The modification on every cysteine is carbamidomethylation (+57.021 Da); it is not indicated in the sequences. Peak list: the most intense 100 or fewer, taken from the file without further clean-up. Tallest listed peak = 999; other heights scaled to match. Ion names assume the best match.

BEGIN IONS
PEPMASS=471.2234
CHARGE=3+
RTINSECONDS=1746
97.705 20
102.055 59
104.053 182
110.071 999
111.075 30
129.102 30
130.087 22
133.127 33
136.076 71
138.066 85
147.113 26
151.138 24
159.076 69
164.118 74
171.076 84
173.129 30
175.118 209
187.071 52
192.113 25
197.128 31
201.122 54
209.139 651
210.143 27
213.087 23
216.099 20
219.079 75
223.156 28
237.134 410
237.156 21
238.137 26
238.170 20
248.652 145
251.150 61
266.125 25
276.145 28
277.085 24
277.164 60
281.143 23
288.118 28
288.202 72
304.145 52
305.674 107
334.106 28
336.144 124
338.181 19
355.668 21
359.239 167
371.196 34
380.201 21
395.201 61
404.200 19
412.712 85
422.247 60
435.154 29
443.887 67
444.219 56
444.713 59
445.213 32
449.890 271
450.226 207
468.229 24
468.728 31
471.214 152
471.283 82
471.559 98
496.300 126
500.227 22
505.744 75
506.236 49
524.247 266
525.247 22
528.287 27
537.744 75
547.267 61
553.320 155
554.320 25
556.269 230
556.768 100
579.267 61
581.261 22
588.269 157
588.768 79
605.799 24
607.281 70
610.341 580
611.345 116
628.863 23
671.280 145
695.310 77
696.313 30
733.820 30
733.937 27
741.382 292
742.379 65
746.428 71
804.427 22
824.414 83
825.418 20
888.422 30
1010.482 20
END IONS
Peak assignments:
y1+ +R 175.118
y2+ +I 288.202
y3+ +A 359.239
y4+ +H 496.300
y4++ 248.652
y5+ +G 553.320
y5++ 277.164
y6+ +G 610.341
y6++ 305.674
y7+ +M 741.382
y7++ 371.196
y8+ +M[Oxidation] 888.422
y8++ 444.713
y10++ +GE 537.744
y11++ +T 588.269
b2+ +HV 237.134
b3+ +T 338.181
b4+ +G 395.201
b5+ +E 524.247
b6+ +M[Oxidation] 671.280
b6++ 336.144
y8-CH4SO+ 824.414
y8-CH4SO++ 412.712
y9-H2O++ 500.227
y10-CH4SO+ 1010.482
y10-CH4SO++ 505.744
y11-CH4SO++ 556.269
y11-H2O++ 579.267
b5-H2O+ 506.236
b6-CH4SO+ 607.281
a2+ 209.139
parent-CH4SO+++ 449.890
internal-TG 159.076
internal-VT-CO 173.129
internal-GE 187.071
internal-VT 201.122
internal-GHA 266.125
internal-EM[Oxidation] 277.085
internal-TGE 288.118
internal-GEM[Oxidation] 334.106
internal-TGEM[Oxidation] 435.154
immonium E 102.055
immonium M 104.053
immonium H 110.071
immonium H isotope 111.075
a2+ isotope 210.143
b2+ isotope 238.137
y8++ isotope 445.213
parent-CH4SO+++ isotope 450.226
b5+ isotope 525.247
y5+ isotope 554.320
y11-CH4SO++ isotope 556.768
y11++ isotope 588.768
y6+ isotope 611.345
y7+ isotope 742.379
y8-CH4SO+ isotope 825.418
ID: HVTGEM[Oxidation]MGGHAIR - 0.99
Formula: C57H94N20O18S2 | Precursor mass error: -0.9 ppm | Explained intensity: 79% | Bond coverage: 11 of 12 | Protein match: Cathepsin B (CTSB, P07858) | Residues: 269-281 | Organism: Homo sapiens | Observed mass: 1410.648 Da | Order not shown by the fragments: H1-V2

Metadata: Species sampled: Homo sapiens. The sample: strain: HCA2-hTert; material: primary fibroblasts; genotype: wild type; treatment: heavy SILAC labeling (13C6 Arg, 13C6 Lys); time: 4 days of labeling; medium: SILAC MEM with 15% dialyzed FBS; setting: confluent quiescent culture; fraction: 4. Method used for fragmentation: HCD.